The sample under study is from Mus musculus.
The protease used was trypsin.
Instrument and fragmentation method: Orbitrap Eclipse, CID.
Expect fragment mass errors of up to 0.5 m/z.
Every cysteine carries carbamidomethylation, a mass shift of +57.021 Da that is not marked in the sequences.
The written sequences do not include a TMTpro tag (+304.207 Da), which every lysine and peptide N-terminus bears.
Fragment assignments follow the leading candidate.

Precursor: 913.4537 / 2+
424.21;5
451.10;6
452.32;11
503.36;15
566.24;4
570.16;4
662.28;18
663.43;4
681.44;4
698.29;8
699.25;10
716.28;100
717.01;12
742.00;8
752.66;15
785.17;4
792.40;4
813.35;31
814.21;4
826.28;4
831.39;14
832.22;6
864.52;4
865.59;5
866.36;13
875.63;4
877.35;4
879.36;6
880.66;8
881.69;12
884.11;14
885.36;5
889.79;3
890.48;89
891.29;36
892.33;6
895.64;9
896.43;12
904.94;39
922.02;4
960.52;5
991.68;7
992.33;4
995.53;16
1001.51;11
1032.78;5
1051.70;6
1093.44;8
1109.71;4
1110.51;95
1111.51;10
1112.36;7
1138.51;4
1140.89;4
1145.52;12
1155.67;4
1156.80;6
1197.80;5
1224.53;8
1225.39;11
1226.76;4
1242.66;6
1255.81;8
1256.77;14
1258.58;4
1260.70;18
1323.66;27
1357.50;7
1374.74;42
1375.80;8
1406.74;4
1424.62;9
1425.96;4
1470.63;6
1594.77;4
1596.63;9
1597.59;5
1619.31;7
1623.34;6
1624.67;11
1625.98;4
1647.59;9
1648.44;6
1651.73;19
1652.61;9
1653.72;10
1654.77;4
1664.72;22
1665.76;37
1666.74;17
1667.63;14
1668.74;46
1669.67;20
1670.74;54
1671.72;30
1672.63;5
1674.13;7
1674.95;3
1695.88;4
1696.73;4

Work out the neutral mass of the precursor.
(m/z − 1.00728) × 2 = 1824.893 Da.

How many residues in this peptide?
Residue count: 13.

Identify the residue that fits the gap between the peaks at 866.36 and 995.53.
The two peaks differ by 129.17; this matches glutamate (E), residue mass 129.04.

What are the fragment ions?
a1 (424.21), b1 (452.32), y4 (503.36), b2 (566.24), b3 (681.44), y6 (716.28), b4 (752.66), y7 (831.39), y7 iso1 (832.22), b5 (866.36), y8 (960.52), b6 (995.53), b7-NH3 (1093.44), b7 (1110.51), b7 iso1 (1111.51), y10 (1145.52), b8 (1224.53), y11-H2O (1242.66), y11 (1260.70), b9 (1323.66), y12 (1374.74), y12 iso1 (1375.80), b10-H2O (1406.74), b10 (1424.62), b12 (1651.73), b12 iso1 (1652.61)

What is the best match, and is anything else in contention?
FNS(fo)ANEDNVTQVR
Est. probability: 90%
Alternatives: none close

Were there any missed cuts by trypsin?
Count: 0.

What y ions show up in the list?
y4, y6, y7, y8, y10, y11 and y12.

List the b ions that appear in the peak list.
b1, b2, b3, b4, b5, b6, b7, b8, b9, b10 and b12.

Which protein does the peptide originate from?
Catalase (Cat, P24270), residues 432 to 444.